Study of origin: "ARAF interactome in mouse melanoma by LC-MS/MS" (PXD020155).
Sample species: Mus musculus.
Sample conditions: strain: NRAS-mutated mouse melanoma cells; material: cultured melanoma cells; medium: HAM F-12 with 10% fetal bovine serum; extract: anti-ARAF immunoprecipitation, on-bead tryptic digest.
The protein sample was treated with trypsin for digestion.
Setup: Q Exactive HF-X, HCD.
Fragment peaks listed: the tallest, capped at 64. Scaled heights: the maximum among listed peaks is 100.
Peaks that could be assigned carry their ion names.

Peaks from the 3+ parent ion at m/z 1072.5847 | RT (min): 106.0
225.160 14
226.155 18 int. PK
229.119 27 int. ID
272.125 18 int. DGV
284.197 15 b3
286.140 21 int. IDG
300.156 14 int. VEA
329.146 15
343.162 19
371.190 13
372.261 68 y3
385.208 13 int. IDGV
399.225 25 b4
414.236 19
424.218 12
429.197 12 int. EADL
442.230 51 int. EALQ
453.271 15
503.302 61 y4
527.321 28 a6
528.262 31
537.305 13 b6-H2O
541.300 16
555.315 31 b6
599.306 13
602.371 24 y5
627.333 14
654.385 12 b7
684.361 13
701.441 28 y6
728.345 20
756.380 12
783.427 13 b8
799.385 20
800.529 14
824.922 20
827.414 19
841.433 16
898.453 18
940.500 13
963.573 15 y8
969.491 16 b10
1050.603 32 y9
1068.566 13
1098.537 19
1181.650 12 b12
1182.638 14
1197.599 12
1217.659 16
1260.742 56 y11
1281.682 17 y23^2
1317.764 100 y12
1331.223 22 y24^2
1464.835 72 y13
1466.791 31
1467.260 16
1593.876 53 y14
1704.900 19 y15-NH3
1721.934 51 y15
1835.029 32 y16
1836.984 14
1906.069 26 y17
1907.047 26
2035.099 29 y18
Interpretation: GLIDGVVEADLVEALQEFGPISYVVVMPKK (almost certain, 99%)
PTMs: none
Formula: C148H239N33O44S
Calculated monoisotopic mass: 3214.7199 Da
Matched intensity: 67%
Bonds covered: 20 of 29
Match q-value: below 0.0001
Protein match: Heterogeneous nuclear ribonucleoprotein L (Hnrnpl, Q8R081)
Protein positions: 105-134
Species: Mus musculus
Neutral mass: 3214.732 Da
Order taken from the database: G1-I3, G5-V6, A9-D10, L11-V12, P20-I21, Y23-V24, P28-K30